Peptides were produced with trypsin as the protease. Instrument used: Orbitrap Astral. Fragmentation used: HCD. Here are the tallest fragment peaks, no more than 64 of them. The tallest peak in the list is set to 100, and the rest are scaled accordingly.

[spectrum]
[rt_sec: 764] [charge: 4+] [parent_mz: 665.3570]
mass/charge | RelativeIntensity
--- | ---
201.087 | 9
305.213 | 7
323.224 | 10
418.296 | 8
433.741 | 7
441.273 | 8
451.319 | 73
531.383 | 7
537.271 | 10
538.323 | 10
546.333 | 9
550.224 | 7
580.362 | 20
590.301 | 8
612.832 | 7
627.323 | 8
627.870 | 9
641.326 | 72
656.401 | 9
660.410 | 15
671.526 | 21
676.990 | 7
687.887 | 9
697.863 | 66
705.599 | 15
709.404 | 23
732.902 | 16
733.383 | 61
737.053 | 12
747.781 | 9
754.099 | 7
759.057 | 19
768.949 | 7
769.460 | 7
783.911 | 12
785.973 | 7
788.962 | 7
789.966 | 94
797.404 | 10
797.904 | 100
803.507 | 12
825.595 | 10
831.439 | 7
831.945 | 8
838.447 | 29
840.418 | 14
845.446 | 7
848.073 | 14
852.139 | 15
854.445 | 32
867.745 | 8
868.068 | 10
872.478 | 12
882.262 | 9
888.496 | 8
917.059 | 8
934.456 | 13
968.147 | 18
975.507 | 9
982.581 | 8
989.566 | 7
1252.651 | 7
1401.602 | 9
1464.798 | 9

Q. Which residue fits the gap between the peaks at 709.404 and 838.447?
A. Gap: 129.043 | Match: glutamate (E) | Residue mass: 129.043

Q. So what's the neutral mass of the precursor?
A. Evaluating 4 × (m/z − 1.00728) gives 2657.399 Da.

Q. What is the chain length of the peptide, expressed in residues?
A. Number of residues: 17.

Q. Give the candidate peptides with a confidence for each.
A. [TMTpro]-RFEETGQELAELLEEEK[TMTpro], 99%

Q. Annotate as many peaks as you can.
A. b11^2+ = 797.904; y1 = 451.319; b8^2+ = 641.326; b9^2+ = 697.863; b10^2+ = 733.383; b12^2+ = 854.445; y4 = 838.447; y3 = 709.404; y2 = 580.362; int AE = 201.087; b14^2+ = 975.507; b4^2+ = 433.741; b12-H2O^2+ = 845.446; intact tag = 305.213

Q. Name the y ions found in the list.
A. y1, y2, y3 and y4.

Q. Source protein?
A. ADP-ribosylation factor-like protein 3 (ARL3, P36405), residues 99 to 115.